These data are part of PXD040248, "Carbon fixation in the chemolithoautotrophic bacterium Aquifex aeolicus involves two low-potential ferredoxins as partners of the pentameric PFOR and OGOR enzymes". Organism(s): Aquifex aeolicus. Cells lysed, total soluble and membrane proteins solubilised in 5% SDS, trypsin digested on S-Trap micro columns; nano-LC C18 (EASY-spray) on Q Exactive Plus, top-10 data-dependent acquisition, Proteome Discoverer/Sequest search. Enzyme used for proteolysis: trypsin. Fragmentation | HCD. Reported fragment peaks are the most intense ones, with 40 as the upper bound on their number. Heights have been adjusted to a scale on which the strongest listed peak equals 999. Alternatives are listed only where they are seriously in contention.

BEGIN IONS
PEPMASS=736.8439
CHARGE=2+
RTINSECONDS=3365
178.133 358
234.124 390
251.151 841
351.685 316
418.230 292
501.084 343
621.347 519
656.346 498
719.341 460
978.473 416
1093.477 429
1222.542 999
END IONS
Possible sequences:
1. LHEDWSSGATVDR - 90%
Calculated mass: 1471.6692 Da; Backbone bonds with an ion: 3 of 12; Source protein: RNA 3'-terminal phosphate cyclase (rtcA, O66884); Position in protein: 292-304; Species: Aquifex aeolicus
Annotation: 251.151 b2, 978.473 y9, 1093.477 y10, 1222.542 y11